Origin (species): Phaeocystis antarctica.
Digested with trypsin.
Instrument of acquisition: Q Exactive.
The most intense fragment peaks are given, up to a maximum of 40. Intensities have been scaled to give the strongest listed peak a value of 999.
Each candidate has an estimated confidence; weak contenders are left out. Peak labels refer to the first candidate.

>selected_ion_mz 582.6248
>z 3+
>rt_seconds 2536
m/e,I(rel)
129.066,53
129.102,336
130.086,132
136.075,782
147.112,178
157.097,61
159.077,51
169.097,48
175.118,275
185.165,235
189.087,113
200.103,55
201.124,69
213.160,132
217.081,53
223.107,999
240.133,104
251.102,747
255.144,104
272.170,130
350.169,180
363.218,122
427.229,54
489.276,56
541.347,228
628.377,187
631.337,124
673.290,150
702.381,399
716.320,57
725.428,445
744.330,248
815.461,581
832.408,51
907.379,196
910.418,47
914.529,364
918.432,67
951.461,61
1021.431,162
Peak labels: y_1 +R (175.118); y_2 +P (272.170); y_5 +GIV (541.347); y_6 +S (628.377); y_7 +P (725.428); y_7(2+) (363.218); b_6 (673.290); b_7 +A (744.330); b_8 +Y (907.379); b_9 +N (1021.431); y_2-17 (255.144); Y immonium (136.075)
Top candidate: SNRGEEAYNPSGIVPR (confidence 0.99)
Monoisotopic mass: 1744.8493 Da; Intensity explained: 36%; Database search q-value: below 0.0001; From protein: Delta-aminolevulinic acid dehydratase (PANT1444_LOCUS9313, A0A7S0EJM0); Species: Phaeocystis antarctica; Measured neutral mass: 1744.853 Da